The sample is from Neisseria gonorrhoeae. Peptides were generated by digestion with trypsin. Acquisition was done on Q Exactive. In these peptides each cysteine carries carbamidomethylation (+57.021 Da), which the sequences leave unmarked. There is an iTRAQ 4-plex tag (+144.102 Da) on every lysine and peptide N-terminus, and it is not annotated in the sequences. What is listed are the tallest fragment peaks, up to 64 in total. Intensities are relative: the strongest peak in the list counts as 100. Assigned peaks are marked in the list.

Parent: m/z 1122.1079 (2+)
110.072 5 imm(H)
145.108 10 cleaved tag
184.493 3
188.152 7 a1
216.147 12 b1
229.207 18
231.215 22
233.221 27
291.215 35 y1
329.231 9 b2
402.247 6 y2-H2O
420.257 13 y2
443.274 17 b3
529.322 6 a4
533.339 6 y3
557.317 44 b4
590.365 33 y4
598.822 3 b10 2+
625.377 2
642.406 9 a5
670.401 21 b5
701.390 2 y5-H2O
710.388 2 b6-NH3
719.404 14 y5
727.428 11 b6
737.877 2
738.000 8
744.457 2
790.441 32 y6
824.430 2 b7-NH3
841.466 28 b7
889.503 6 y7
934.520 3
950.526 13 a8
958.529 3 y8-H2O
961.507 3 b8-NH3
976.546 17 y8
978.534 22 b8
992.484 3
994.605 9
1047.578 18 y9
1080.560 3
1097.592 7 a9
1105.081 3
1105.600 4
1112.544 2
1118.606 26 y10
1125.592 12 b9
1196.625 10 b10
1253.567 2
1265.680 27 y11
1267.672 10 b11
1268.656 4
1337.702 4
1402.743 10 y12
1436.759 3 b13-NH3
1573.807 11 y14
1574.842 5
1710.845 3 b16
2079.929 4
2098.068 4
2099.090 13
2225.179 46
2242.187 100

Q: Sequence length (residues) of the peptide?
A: A total of 19 residues.

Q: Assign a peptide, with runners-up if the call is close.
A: ALNNLGNHFAASVAEGLEK
Posterior probability: 99%
Also possible: none

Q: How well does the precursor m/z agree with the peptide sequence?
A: By calculation the m/z is 1122.1048, which means an error of +2.8 ppm.